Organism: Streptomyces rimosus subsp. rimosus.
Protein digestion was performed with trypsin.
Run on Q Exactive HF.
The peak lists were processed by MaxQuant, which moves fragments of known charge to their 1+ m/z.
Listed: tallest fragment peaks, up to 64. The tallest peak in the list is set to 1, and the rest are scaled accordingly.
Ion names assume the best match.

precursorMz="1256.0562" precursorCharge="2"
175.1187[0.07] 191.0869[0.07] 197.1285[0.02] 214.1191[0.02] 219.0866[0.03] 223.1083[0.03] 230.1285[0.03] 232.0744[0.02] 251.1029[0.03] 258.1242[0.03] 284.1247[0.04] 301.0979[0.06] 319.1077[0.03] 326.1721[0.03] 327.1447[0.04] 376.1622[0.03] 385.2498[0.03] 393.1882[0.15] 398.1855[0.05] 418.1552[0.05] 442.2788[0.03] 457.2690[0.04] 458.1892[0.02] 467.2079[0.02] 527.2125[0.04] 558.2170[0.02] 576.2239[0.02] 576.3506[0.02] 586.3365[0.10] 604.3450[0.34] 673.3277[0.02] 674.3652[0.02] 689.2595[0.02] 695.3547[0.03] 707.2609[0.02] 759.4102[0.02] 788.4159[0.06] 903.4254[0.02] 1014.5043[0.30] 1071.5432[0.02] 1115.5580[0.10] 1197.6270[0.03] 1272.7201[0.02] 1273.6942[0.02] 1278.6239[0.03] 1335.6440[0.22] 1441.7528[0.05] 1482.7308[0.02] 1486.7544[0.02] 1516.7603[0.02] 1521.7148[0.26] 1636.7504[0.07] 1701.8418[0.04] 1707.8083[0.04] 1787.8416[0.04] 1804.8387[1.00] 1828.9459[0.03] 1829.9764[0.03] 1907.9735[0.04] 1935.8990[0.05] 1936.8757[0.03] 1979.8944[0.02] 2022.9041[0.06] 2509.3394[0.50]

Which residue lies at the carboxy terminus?
R, that is, arginine.

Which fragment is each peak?
y1 175.12, y3 385.25, y4 442.28, y6 674.37, y7 788.42, y9 1014.50, y10 1115.56, y11 1278.62, y12 1335.64, y13 1521.71, y14 1636.75, y15 1707.81, y16 1804.84, y17 1935.90, y18 2022.90, b2 258.12, b3 418.16, b5 576.22, b6 707.26, b5-H2O 558.22, b6-H2O 689.26, a2 230.13, C(cam)A internal 232.07, PAD internal 284.12, C(cam)AS-H2O internal 301.10, C(cam)AS internal 319.11

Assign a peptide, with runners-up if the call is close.
AWC(cam)ASMPADWGYTPENMTGPIR
Confidence: very likely, 90%
Not ruled out: none found

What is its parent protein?
Oxidoreductase (SRIMR7_21895, A0ABY3Z8M3), residues 274 to 295.